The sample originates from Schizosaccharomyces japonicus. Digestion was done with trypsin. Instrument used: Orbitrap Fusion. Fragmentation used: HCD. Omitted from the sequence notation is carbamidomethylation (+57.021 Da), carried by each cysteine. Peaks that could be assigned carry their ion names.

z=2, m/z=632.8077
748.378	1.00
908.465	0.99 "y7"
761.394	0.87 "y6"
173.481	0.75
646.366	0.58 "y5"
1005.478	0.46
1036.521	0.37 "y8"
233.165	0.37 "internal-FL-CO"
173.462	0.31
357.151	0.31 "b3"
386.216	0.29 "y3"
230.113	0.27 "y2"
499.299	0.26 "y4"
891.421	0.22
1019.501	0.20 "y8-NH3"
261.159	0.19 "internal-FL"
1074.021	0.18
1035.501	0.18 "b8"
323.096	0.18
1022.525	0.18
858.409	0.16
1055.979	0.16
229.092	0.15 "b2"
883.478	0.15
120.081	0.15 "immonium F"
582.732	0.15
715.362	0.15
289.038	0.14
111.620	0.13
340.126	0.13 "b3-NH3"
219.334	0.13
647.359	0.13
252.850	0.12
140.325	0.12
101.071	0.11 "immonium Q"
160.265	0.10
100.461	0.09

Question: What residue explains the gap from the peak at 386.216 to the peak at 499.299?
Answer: Gap of 113.083 observed, consistent with residue mass 113.084 for leucine or isoleucine (L/I).

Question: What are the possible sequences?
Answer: NNQFDFLRPN
Confidence: 99%

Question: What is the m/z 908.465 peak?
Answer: Peak at m/z 908.465, assigned y7: the last 7 residues (FDFLRPN), charge 1+.

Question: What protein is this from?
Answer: Splicing factor Sap114 (sap114, B6K6I5), residues 170 to 179.

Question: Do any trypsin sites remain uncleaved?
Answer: Zero.

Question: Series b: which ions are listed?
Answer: b2, b3 and b8.